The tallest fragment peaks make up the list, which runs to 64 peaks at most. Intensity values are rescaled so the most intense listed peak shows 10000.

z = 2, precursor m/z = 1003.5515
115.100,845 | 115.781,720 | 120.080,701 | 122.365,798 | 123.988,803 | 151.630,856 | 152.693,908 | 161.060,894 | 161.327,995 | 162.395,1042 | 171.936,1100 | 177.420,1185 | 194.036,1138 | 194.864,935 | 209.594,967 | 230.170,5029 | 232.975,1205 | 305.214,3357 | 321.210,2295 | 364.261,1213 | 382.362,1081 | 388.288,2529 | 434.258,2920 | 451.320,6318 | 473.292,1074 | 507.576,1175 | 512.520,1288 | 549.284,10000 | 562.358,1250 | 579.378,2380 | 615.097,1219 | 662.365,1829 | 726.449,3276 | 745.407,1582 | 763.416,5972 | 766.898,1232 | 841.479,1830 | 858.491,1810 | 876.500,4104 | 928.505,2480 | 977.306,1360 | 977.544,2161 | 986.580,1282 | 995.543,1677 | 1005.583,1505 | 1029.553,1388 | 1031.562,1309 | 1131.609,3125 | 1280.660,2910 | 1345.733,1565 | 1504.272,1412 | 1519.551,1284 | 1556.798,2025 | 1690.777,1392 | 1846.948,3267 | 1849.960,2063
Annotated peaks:
- 120.080: imm(F)
- 305.214: intact tag
- 434.258: b1
- 451.320: y1
- 549.284: b2
- 562.358: y2-NH3
- 579.378: y2
- 662.365: b3
- 726.449: y3
- 745.407: b4-H2O
- 763.416: b4
- 841.479: y4
- 858.491: b5-H2O
- 876.500: b5
- 928.505: y5
- 977.544: b6
- 1029.553: y6
- 1280.660: b9
Matches:
1. [TMTpro]-EDLTLTTSDFQK[TMTpro], secure
Modified residues: a TMTpro tag on the N-terminus and a TMTpro tag on K12
Calculated monoisotopic mass: 2005.0865 Da
Error: +1.0 ppm
Matched intensity: 50%
Bonds covered: 11 of 11
Source protein: Peroxisomal ATPase PEX1 (Pex1, Q5BL07)
Protein positions: 806-817
Measured neutral mass: 2005.088 Da

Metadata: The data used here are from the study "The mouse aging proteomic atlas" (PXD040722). organism=Mus musculus. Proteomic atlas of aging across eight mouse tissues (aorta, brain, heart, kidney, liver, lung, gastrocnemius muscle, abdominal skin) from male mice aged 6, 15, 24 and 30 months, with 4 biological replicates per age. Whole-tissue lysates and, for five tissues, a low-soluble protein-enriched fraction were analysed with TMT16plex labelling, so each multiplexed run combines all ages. The sample: strain: C57BL/6J; genotype: wild type; mixed in run: ages 6, 15, 24 and 30 months. The sample was digested using trypsin. The instrument was Orbitrap Fusion Lumos.